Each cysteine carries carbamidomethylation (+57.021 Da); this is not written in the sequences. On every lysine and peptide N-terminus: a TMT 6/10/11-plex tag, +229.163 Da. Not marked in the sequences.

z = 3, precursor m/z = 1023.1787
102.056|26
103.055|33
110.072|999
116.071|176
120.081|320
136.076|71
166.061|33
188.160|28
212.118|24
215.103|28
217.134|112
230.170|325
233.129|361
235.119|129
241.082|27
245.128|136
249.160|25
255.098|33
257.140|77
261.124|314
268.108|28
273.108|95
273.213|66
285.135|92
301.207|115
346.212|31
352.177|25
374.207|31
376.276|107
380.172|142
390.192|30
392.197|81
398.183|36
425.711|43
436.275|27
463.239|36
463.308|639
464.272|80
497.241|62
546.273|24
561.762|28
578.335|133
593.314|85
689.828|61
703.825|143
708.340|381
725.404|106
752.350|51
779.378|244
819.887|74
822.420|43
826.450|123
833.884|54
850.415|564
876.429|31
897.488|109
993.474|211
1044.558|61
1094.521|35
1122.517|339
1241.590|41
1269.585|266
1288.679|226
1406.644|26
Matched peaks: 110.072 = imm(H) | 463.308 = y2 | 850.415 = b6 | 708.340 = b4 | 233.129 = internal PY-CO | 1122.517 = b8 | 230.170 = tag ion | 120.081 = imm(F) | 261.124 = internal PY | 1269.585 = b9 | 779.378 = b5 | 1288.679 = y9 | 993.474 = b7 | 703.825 = b10++ | 245.128 = internal PF | 578.335 = y3 | 235.119 = internal HP | 826.450 = y5 | 301.207 = b1 | 217.134 = internal PF-CO | 897.488 = y6 | 376.276 = y1 | 725.404 = y4 | 273.108 = internal E(+14.02)E | 285.135 = internal FH | 593.314 = b3 | 392.197 = internal PFF | 464.272 = b2 | 257.140 = internal FH-CO | 136.076 = imm(Y) | 273.213 = a1 | 1044.558 = y7 | 833.884 = b12++ | 752.350 = b11++ | 822.420 = a6 | 1241.590 = a9 | 398.183 = internal HPY | 1094.521 = a8 | 255.098 = internal E(+14.02)E-H2O | 374.207 = internal PYI | 215.103 = internal AE(+14.02) | 436.275 = a2 | 1406.644 = b10 | 102.056 = imm(E)
Proposed sequence: AYEDAAE(+14.02)EFHPYIPFFATFDSK
Conf.: 0.90
PTMs: methylation on E7
Elemental formula: C141[13C]8H205N27[15N]2O41
Calculated monoisotopic mass: 3066.5057 Da
Error: +2.8 ppm
Bond coverage: 20 of 21
Protein: Calsequestrin-1 (Casq1, O09165)
Position in protein: 196-217
Measured neutral mass: 3066.514 Da
Order taken from the database: P14-F15

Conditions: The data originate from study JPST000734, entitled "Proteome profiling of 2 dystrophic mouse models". Sample source (organism): Mus musculus. Conditions of this sample: strain: C57BL/6 background; material: tibialis anterior muscle; health: mixed: healthy and Duchenne muscular dystrophy models; multiplexed genotypes: wild type, mdx, mdx52 (3 mice each); fraction: IEF fraction 33. Protease for the digest: trypsin. Mass spectrometer Q Exactive, fragmentation HCD.